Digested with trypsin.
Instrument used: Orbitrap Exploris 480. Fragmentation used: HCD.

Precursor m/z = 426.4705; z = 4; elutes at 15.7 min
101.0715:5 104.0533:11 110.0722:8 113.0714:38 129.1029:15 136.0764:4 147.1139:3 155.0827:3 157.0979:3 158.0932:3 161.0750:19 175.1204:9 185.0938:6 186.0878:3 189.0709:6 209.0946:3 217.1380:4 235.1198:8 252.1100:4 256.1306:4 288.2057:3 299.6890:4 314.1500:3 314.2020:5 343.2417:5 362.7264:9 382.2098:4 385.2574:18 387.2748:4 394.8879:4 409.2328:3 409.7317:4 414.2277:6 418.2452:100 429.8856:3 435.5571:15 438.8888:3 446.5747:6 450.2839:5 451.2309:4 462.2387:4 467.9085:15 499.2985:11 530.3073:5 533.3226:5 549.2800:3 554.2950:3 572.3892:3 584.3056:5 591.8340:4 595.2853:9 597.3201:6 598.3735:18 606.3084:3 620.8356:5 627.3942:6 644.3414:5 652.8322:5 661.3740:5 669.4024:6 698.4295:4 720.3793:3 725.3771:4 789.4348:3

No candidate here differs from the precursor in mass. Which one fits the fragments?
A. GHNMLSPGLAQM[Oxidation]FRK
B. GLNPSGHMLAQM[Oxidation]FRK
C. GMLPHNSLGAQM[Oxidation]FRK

Answer: C
Count of matched b and y ions: 5 for A, 6 for B and 10 for C.

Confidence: 99%
Assigned peaks: 147.1139 = y1, 450.2839 = y3, 597.3201 = y4, 725.3771 = y5, 584.3056 = y10++, 652.8322 = y11++, 435.5571 = y11+++, 467.9085 = y12+++, 549.2800 = y14+++, 189.0709 = b2, 129.1029 = y1-H2O, 533.3226 = y4-CH4SO, 789.4348 = y7-CH4SO, 620.8356 = y11-CH4SO++, 161.0750 = a2, 101.0715 = immonium Q, 104.0533 = immonium M, 110.0722 = immonium H